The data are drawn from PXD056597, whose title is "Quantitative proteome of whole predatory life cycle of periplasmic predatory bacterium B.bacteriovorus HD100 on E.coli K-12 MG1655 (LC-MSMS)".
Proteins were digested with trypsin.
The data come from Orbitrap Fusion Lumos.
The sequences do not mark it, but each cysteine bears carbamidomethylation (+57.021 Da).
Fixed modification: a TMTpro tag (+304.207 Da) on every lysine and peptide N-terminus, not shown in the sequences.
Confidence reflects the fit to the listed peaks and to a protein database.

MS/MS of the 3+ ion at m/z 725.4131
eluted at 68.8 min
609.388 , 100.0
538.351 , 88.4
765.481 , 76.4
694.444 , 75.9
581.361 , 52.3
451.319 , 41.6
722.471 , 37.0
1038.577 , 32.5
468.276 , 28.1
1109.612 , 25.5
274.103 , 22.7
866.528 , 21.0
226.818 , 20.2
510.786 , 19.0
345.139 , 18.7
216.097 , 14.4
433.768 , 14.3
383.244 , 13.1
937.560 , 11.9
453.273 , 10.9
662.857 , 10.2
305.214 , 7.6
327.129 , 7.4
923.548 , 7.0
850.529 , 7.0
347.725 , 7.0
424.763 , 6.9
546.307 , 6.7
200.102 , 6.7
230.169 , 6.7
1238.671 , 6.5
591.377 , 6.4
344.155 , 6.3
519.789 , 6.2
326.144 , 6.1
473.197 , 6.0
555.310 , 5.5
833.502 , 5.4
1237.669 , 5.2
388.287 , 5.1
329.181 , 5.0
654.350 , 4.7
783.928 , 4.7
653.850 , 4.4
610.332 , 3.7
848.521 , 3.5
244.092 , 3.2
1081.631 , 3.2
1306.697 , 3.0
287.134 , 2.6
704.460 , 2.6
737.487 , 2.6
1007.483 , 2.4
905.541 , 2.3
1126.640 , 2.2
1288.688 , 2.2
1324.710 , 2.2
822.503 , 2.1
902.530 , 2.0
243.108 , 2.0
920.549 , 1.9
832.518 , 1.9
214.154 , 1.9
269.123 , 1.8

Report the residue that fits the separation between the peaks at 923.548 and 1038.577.
Gap 115.029: aspartate (D), residue mass 115.027.

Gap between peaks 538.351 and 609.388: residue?
Gap of 71.037 observed, consistent with residue mass 71.037 for alanine (A).

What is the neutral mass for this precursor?
In daltons, 2173.217, from (m/z − 1.00728) × 3.

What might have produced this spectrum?
YILATGDAQSQLASK (very strong, 99%)

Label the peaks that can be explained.
200.10 (AQ internal), 216.10 (QS internal), 244.09 (GDA internal), 269.12 (AQS-H2O internal), 274.10 (TGD internal), 287.13 (AQS internal), 305.21 (cleaved tag), 326.14 (QSQ-H2O internal), 329.18 (SQL internal), 344.16 (QSQ internal), 345.14 (ATGD internal), 451.32 (y1), 468.28 (b1), 538.35 (y2), 581.36 (b2), 591.38 (y3-H2O), 609.39 (y3), 694.44 (b3), 704.46 (y4-H2O), 722.47 (y4), 737.49 (a4), 765.48 (b4), 832.52 (y5-H2O), 833.50 (y5-NH3), 848.52 (b5-H2O), 850.53 (y5), 866.53 (b5), 905.54 (b6-H2O), 923.55 (b6), 937.56 (y6), 1038.58 (b7), 1109.61 (b8), 1237.67 (b9), 1238.67 (b9 13C), 1306.70 (b10-H2O), 1324.71 (b10)

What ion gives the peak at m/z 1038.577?
The signal at m/z 1038.577 corresponds to b7, namely the first 7 residues (YILATGD), charge 1+.

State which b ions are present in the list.
b1, b2, b3, b4, b5, b6, b7, b8, b9 and b10.